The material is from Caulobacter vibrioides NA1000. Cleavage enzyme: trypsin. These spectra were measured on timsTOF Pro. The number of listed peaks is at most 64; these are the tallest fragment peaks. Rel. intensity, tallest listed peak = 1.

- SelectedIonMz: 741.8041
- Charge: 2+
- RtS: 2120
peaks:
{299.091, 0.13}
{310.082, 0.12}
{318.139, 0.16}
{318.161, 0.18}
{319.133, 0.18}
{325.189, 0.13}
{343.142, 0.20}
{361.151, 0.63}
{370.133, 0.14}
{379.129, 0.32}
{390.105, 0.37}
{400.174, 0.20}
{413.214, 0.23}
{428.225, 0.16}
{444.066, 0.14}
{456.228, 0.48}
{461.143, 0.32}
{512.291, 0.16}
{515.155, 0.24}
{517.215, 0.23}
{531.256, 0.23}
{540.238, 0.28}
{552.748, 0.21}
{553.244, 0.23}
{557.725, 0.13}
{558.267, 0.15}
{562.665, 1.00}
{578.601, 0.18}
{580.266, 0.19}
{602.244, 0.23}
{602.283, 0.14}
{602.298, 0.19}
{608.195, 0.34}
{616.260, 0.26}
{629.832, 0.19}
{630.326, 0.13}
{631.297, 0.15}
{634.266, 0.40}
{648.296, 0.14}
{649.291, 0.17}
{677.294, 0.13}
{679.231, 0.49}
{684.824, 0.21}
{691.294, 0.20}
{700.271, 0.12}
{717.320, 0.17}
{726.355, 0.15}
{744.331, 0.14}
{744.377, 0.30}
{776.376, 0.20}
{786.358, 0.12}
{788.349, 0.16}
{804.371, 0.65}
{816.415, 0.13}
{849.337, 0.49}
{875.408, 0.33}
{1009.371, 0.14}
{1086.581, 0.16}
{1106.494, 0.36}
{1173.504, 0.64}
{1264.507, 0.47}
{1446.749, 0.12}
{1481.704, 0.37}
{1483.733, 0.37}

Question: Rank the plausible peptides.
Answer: AAMSLC(+57.02)GLADNC(+57.02)AE
Probability correct: 99%

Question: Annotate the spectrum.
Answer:
343.142  b4-H2O+
361.151  b4+
379.129  y3+
390.105  int. DNC(+57.02)
456.228  b5-H2O+
461.143  int. ADNC(+57.02)
608.195  y5+
616.260  b6-H2O+
634.266  b6+
679.231  y6+
691.294  b7+
776.376  a8+
786.358  b8-H2O+
804.371  b8+
849.337  y8+
875.408  b9+
1009.371  y9+
1264.507  b12+

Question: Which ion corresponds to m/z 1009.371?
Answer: Ion: y9+. m/z: 1009.371. Corresponds to the last 9 residues (CGLADNCAE), charge 1+.

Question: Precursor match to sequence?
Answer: The error is -0.8 ppm relative to the theoretical m/z of 741.8047.